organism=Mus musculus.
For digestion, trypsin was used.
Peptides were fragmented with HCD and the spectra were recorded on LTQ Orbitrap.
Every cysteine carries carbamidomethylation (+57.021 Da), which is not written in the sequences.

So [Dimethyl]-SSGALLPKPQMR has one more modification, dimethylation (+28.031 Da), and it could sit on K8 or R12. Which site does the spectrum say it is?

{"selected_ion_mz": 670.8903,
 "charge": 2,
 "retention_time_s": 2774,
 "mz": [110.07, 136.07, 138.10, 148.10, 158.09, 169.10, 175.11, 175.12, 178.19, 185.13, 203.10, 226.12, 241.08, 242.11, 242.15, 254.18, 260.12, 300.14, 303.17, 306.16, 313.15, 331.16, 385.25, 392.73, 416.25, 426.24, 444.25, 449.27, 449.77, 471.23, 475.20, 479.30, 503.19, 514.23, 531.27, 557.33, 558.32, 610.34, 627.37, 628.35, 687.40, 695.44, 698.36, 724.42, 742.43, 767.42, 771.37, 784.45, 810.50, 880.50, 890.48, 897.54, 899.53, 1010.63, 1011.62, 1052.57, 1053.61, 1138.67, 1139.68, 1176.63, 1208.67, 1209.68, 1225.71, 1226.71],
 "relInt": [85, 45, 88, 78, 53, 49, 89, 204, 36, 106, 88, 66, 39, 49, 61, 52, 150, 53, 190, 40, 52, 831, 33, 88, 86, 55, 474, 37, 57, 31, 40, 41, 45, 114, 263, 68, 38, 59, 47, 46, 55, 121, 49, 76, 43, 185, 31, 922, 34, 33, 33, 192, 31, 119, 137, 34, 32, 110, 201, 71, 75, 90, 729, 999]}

Looking at y1 at 175.12, y2 at 306.16 and y4 at 531.27, the match is with K8, not with R12. The modification is assigned to K8: [Dimethyl]-SSGALLPK[Dimethyl]PQMR.

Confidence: 90%
Peak labels: 175.12 y1 | 306.16 y2 | 531.27 y4 | 687.40 y5 | 784.45 y6 | 392.73 y6++ | 897.54 y7 | 449.27 y7++ | 1010.63 y8 | 1138.67 y10 | 1225.71 y11 | 203.10 b2 | 260.12 b3 | 331.16 b4 | 444.25 b5 | 557.33 b6 | 810.50 b8 | 158.09 y1-NH3 | 767.42 y6-NH3 | 880.50 y7-NH3 | 1208.67 y11-NH3 | 242.11 b3-H2O | 313.15 b4-H2O | 426.24 b5-H2O | 175.11 a2 | 303.17 a4 | 416.25 a5 | 185.13 internal AL | 226.12 internal PQ | 242.15 internal GAL | 254.18 internal PK[Dimethyl] | 479.30 internal PK[Dimethyl]PQ | 610.34 internal PK[Dimethyl]PQM | 1209.68 y11-NH3 isotope | 1226.71 y11 isotope